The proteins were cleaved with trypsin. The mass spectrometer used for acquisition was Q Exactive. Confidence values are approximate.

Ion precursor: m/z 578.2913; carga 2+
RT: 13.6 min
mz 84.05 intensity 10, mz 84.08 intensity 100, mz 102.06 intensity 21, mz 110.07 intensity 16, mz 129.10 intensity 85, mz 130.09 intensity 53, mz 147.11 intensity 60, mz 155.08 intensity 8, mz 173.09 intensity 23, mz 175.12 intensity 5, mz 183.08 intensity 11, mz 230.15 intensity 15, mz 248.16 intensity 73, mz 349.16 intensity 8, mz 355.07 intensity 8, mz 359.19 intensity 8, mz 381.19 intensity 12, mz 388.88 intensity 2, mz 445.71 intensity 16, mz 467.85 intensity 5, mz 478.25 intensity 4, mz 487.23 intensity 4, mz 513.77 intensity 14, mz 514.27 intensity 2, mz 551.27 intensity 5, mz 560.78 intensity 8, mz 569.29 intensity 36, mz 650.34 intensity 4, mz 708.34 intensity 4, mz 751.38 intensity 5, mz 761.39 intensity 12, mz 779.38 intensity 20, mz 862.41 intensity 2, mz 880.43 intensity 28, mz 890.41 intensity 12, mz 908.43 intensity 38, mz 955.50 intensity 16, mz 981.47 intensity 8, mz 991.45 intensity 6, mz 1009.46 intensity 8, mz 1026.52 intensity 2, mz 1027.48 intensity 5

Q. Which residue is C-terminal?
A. The residue is lysine (K).

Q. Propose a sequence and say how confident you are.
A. EAGHRVEETK
Probability: 0.99

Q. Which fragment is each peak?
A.
84.08: K-NH3 immonium
129.10: y(1)-H2O
248.16: y(2)
147.11: y(1)
130.09: y(1)-NH3
908.43: b(8)
569.29: precursor-H2O++
880.43: a(8)
173.09: a(2)
102.06: a(1)
779.38: b(7)
955.50: y(8)
110.07: H immonium
445.71: b(8)-H2O++
230.15: y(2)-H2O
513.77: y(9)++
381.19: b(7)-H2O++
890.41: b(8)-H2O
183.08: b(2)-H2O
84.05: E-H2O immonium
1009.46: b(9)
359.19: y(3)-H2O
981.47: a(9)
991.45: b(9)-H2O
551.27: b(5)
478.25: y(8)++
650.34: b(6)
514.27: internal RVEE
1026.52: y(9)

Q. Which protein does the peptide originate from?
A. Vesicle-associated protein 1-1 (PVA11, Q8VZ95), residues 127 to 136; the same sequence is also encoded elsewhere (other genes: 3).

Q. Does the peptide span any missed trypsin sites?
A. Yes, 1: after R5.